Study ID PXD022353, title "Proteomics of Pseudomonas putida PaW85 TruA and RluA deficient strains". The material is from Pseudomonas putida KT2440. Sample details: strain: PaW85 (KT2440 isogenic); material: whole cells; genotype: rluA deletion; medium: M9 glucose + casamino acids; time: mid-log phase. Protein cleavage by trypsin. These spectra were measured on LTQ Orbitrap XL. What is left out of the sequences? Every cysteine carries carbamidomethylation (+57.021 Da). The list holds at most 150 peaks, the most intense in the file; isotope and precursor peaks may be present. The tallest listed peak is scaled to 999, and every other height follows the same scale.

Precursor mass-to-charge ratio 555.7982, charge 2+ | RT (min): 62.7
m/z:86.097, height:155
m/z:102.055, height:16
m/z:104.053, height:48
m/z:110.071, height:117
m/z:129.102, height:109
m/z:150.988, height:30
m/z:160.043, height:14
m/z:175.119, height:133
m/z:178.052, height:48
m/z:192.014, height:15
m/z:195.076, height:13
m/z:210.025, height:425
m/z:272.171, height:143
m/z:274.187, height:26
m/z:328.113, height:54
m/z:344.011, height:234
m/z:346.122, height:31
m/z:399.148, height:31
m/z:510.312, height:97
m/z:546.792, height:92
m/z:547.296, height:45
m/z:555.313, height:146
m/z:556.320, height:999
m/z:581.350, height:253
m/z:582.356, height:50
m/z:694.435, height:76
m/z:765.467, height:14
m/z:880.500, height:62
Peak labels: [(175.12, "y1 +R"), (274.19, "y2 +V"), (510.31, "y4 +HV"), (581.35, "y5 +A"), (694.44, "y6 +I"), (765.47, "y7 +A"), (880.50, "y8 +D"), (346.12, "b3 +ETD"), (328.11, "b3-H2O"), (399.15, "b4-H2O"), (102.06, "a1"), (546.79, "p-H2O++"), (86.10, "imm(L/I)"), (110.07, "imm(H)"), (547.30, "p-H2O++ isotope"), (582.36, "y5 isotope")]
Possible sequences:
1) ETDAIAHVVR [0.99]
PTMs: none
Mass error: -1.0 ppm
Explained intensity: 36%
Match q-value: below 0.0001
Protein match: Ribosome-binding ATPase YchF (ychF, Q88PX9)
Protein positions: 96-105
Species: Pseudomonas putida
Precursor neutral mass: 1109.582 Da